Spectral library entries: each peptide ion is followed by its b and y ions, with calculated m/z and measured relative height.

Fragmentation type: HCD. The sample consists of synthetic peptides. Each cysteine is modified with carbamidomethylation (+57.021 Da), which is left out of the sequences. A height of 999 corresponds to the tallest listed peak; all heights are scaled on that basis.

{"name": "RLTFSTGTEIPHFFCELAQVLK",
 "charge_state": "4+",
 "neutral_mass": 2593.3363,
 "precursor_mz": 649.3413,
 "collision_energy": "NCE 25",
 "mz": [147.113,303.174,371.240,432.732,487.324,518.309,553.796,558.361,605.341,611.319,627.831,630.326,671.445,696.361,706.388,744.887,763.410,800.488,801.429,817.920,864.457,865.950,916.474,944.985,960.518,962.457,993.500,995.509,1018.999,1107.587],
 "RelativeIntensity": [114,51,79,89,64,357,56,313,337,62,49,72,150,93,264,999,199,86,292,66,86,523,327,554,85,274,144,153,79,65],
 "label": ["y(1)","b(5)^2","b(3)","b(8)^2","y(4)","b(4)","b(10)^2","y(5)","b(5)","y(15)^3","y(10)^2","y(16)^3","y(6)","y(11)^2","b(6)","y(12)^2","b(7)","y(7)","y(13)^2","b(14)^2","b(8)","y(14)^2","y(15)^2","y(16)^2","y(8)","b(16)^2","b(9)","y(17)^2","b(17)^2","y(9)"]}

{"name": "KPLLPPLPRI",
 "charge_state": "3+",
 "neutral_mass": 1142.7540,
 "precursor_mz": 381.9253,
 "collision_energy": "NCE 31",
 "mz": [132.102,193.132,226.155,275.192,288.203,298.200,323.718,339.239,346.726,385.256,452.323,498.340,506.837,549.376,595.393,646.429,692.445],
 "RelativeIntensity": [9,25,64,52,19,12,7,163,45,753,999,99,3,286,416,7,29],
 "label": ["y(1)","y(3)^2","b(2)","b(5)^2","y(2)","y(5)^2","b(6)^2","b(3)","y(6)^2","y(3)","b(4)","y(4)","b(9)^2","b(5)","y(5)","b(6)","y(6)"]}

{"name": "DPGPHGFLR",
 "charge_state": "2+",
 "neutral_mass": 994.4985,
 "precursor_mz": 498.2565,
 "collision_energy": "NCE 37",
 "mz": [175.119,213.087,270.108,288.203,315.180,363.706,392.217,435.271,440.743,492.293,504.220,629.352,726.405,783.426],
 "RelativeIntensity": [356,84,39,37,752,433,557,86,796,999,7,572,484,707],
 "label": ["y(1)","b(2)","b(3)","y(2)","y(5)^2","y(6)^2","y(7)^2","y(3)","y(8)^2","y(4)","b(5)","y(5)","y(6)","y(7)"]}